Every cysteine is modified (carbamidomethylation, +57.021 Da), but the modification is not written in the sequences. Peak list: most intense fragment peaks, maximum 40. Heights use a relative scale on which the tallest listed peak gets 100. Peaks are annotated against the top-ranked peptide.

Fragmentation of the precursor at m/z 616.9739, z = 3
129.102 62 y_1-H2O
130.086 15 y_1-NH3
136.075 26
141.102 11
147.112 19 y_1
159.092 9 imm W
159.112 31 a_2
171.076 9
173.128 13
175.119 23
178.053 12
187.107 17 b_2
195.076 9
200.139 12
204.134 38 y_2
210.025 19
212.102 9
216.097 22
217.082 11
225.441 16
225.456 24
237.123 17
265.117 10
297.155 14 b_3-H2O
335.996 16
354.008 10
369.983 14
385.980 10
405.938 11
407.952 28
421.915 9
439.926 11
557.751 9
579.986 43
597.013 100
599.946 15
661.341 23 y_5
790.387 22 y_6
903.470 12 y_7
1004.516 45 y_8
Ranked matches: {"VSQTDNSITLEWRN(deam)GK": "fairly high, 90%"}
Elemental formula: C78H125N23O29
Precursor mass error: -0.8 ppm
Matched intensity: 37%
Protein match: Tenascin (TNC, P24821)
Protein's organism: Homo sapiens
Neutral mass: 1847.900 Da
Order taken from the database: V1-S2, Q3-I8, W12-N14

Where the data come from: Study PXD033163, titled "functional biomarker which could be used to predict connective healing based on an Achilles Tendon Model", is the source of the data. Taxon: Homo sapiens. Recorded for this sample: material: Achilles tendon biopsy; clinical group: acute Achilles tendon rupture; method: C18 nanoLC, Q Exactive HF, data-dependent HCD. Digestion was done with trypsin. Acquired with HCD fragmentation.